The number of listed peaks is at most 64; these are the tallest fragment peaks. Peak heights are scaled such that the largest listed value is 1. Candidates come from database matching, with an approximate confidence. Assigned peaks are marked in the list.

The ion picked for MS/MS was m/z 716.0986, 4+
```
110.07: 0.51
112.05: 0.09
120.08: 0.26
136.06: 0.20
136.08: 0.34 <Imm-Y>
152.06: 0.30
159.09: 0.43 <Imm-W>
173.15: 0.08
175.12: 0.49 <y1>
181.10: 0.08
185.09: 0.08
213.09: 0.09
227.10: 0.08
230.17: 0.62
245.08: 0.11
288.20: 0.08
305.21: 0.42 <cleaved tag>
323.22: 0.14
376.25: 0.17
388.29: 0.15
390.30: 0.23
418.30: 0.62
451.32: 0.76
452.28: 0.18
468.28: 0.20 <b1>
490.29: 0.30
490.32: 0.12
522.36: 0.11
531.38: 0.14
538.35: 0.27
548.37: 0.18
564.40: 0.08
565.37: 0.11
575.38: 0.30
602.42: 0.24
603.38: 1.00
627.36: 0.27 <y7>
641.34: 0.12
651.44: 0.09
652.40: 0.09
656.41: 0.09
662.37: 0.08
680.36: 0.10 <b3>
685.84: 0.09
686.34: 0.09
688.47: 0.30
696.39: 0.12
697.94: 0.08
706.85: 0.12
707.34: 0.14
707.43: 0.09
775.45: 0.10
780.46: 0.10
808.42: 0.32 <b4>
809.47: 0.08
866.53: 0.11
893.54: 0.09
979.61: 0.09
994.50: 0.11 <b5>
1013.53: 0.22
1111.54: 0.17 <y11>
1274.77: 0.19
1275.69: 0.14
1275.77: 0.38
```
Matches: {"(tmtpro)-YPDQWIVPGGGM(ox)EPEEEPGGAAVR": "90%"}
Precursor mass error: -0.3 ppm
Bonds covered: 7 of 23
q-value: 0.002
Order not fixed by the main ion series: P2-D3, I6-E13, P14-E17, P18-V23

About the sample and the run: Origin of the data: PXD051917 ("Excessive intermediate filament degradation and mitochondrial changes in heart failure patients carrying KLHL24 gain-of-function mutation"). Sample source (organism): Homo sapiens. Protease: trypsin. Recorded with HCD fragmentation (instrument: Orbitrap Exploris 480).